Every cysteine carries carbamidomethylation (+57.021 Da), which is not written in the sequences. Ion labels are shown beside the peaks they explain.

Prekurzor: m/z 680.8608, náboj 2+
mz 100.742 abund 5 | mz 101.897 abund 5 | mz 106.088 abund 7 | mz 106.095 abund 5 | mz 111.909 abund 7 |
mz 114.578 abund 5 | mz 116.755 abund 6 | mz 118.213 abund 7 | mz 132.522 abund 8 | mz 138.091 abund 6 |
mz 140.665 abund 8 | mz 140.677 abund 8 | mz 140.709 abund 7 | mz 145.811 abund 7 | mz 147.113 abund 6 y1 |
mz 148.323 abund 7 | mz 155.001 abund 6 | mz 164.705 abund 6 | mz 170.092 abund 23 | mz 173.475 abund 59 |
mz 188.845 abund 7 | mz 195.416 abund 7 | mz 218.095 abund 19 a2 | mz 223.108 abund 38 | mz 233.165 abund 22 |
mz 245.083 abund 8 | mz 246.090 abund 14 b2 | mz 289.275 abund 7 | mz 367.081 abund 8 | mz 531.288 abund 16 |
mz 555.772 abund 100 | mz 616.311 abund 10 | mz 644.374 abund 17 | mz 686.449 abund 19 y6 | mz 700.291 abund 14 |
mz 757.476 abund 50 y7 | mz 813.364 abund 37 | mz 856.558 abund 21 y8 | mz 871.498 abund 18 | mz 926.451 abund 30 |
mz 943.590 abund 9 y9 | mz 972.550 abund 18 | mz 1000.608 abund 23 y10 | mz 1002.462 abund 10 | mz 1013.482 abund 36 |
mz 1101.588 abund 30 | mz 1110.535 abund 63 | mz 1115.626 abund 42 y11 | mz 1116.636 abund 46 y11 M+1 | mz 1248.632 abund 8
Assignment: NMDGSVAAELLLK - high, 99%
Mods: none | Elemental formula: C58H101N15O20S | Precursor mass error: +0.2 ppm | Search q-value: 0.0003 | Stretches of unproven order: N1-M2, A8-L12

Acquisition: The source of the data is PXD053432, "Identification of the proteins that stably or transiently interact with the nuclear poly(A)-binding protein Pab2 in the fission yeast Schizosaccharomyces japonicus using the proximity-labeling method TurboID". The analysed material came from Schizosaccharomyces japonicus. The sample: material: vegetative cells; genotype: Pab2-TurboID fusion; treatment: bait: Pab2-TurboID proximity labeling; extract: streptavidin enrichment of biotinylated proteins. Digestion was done with trypsin. Tandem mass spectra were obtained on Orbitrap Fusion by means of HCD fragmentation.